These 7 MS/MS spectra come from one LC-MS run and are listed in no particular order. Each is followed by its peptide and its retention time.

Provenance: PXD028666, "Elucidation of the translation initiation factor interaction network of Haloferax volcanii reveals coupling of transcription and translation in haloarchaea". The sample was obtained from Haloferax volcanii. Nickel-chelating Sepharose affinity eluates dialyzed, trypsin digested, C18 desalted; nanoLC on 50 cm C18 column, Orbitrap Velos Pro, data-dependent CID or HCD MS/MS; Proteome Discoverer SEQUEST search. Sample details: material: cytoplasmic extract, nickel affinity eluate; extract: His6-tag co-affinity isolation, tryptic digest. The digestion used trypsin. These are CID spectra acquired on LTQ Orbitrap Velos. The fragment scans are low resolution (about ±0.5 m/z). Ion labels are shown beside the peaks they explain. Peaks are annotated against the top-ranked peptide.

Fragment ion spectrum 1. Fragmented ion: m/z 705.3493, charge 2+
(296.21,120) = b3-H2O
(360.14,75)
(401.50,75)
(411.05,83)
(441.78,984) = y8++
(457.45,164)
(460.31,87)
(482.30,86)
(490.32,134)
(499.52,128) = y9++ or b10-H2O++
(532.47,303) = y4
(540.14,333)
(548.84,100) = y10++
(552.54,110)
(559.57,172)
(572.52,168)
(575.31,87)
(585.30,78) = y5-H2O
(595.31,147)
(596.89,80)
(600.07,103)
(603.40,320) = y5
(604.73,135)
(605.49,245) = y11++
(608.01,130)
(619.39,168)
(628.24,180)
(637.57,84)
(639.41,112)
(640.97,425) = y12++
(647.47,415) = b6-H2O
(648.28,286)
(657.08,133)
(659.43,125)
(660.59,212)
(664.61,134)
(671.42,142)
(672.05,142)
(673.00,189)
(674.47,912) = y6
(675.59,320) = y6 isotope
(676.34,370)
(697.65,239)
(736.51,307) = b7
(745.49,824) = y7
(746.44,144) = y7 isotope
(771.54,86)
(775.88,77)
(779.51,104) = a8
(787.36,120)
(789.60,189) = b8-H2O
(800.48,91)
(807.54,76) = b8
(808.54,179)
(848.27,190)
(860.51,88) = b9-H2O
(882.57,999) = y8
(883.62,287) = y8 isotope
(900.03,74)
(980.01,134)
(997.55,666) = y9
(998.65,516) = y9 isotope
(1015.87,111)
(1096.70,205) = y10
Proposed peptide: EALVDHAAAHGYR
How sure: firm
RT (min): 28.1

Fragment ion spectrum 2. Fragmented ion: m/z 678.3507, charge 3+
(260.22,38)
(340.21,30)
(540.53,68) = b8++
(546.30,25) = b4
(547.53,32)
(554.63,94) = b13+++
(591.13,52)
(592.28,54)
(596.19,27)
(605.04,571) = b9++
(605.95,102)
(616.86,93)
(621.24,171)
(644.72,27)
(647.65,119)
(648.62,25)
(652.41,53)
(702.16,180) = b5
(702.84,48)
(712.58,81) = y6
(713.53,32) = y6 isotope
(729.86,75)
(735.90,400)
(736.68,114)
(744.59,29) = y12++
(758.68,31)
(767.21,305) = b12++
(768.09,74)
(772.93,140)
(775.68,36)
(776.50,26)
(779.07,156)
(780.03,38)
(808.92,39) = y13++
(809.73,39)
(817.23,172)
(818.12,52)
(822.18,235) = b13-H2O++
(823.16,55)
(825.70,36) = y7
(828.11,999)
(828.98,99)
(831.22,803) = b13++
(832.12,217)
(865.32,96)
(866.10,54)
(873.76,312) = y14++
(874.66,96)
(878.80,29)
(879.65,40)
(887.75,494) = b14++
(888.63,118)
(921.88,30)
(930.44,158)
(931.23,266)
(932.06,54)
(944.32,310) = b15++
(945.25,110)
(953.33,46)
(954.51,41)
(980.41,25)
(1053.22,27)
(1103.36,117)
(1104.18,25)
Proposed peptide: MREERFTEELPNQILK
How sure: good
RT (min): 75.9

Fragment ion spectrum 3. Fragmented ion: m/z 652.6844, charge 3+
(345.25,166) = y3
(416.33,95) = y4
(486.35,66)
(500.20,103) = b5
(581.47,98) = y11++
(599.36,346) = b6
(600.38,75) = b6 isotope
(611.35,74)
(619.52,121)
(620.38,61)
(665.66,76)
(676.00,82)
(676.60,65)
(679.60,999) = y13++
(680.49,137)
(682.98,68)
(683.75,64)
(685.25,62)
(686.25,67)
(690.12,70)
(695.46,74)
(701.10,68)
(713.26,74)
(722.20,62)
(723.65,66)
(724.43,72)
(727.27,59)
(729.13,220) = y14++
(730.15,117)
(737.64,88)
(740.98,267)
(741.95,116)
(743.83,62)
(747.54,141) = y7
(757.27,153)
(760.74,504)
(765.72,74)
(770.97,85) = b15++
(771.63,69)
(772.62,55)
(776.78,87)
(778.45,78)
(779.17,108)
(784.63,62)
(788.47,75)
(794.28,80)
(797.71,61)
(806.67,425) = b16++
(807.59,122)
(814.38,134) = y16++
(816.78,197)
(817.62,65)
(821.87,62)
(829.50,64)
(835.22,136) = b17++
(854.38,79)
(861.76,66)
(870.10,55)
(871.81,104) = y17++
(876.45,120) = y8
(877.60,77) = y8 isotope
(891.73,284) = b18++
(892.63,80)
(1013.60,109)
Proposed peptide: ITDAVVPVEGVEAM(+15.99)LAGLR
How sure: firm
RT (min): 121.0

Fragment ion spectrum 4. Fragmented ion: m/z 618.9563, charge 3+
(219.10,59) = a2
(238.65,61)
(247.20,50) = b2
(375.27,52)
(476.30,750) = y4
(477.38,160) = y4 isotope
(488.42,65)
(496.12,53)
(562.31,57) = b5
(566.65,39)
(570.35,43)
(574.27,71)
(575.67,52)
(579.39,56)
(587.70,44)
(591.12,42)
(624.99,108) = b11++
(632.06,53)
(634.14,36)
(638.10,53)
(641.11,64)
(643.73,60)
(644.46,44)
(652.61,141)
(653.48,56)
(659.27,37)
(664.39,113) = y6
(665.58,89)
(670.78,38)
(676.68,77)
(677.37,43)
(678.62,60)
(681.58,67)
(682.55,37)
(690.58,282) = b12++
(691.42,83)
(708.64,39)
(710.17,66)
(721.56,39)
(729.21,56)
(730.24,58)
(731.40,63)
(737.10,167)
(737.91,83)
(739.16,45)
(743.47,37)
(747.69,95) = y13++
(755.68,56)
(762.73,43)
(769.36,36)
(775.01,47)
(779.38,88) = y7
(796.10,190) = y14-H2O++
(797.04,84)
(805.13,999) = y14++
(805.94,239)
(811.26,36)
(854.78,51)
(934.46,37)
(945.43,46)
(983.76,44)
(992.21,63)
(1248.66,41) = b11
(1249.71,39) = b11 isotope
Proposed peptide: FVDLSHTFEDGMPGFR
How sure: firm
RT (min): 111.1

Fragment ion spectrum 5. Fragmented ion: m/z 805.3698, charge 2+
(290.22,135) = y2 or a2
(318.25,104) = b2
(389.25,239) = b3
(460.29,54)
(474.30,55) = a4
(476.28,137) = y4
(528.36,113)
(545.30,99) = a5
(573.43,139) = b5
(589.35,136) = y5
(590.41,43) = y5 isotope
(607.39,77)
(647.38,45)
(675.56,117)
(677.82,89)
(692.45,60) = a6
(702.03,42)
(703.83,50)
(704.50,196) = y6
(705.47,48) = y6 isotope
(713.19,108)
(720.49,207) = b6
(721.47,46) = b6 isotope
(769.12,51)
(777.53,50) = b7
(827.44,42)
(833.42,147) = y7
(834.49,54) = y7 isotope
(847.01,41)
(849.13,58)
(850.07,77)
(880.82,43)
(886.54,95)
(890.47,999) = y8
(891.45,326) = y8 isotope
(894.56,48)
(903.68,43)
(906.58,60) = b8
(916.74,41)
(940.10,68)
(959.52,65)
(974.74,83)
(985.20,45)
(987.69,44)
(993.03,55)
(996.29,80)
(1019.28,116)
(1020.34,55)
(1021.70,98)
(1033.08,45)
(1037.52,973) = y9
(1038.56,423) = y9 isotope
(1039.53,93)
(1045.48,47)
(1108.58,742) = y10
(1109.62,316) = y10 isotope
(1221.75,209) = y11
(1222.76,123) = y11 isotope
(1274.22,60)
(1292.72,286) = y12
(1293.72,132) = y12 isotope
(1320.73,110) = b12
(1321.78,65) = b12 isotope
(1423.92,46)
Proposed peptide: WMALAFGEDIADDR
How sure: firm
RT (min): 116.7

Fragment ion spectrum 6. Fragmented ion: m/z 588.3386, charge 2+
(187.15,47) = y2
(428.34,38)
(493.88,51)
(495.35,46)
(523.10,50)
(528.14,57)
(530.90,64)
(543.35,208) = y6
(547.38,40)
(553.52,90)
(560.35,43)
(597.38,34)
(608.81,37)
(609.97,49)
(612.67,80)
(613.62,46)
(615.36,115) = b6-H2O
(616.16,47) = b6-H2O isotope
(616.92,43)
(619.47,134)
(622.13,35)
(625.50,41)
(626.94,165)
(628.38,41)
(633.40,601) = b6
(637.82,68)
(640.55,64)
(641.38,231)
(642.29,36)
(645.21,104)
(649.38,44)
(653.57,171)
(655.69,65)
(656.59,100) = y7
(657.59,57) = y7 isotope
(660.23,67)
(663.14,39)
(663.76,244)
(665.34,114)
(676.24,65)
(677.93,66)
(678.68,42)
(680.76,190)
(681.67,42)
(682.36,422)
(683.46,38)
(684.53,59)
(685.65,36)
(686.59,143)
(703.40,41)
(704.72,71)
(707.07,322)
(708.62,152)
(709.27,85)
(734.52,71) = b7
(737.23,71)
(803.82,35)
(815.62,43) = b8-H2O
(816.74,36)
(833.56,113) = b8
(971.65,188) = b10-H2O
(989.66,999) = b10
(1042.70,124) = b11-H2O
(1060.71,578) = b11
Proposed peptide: TFGTLLTVGVAP
How sure: firm
RT (min): 124.2

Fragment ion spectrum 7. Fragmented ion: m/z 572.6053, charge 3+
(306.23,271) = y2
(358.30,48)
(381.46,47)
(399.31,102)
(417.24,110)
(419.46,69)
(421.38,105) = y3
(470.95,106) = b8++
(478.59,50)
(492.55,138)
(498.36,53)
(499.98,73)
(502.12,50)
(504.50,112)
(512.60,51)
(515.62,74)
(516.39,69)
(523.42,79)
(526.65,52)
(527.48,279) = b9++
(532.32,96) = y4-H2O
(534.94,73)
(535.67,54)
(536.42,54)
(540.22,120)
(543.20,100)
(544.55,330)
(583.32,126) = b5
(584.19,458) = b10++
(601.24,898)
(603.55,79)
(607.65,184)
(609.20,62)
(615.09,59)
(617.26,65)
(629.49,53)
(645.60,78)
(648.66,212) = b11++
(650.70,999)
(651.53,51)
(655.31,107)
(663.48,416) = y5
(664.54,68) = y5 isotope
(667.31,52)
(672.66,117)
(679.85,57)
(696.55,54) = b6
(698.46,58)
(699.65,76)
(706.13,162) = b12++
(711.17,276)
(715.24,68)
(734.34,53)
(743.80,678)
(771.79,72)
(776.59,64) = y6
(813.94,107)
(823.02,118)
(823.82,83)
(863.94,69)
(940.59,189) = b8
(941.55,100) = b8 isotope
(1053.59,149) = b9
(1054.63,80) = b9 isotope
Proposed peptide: HSTEQIDELLEDMR
How sure: good
RT (min): 94.8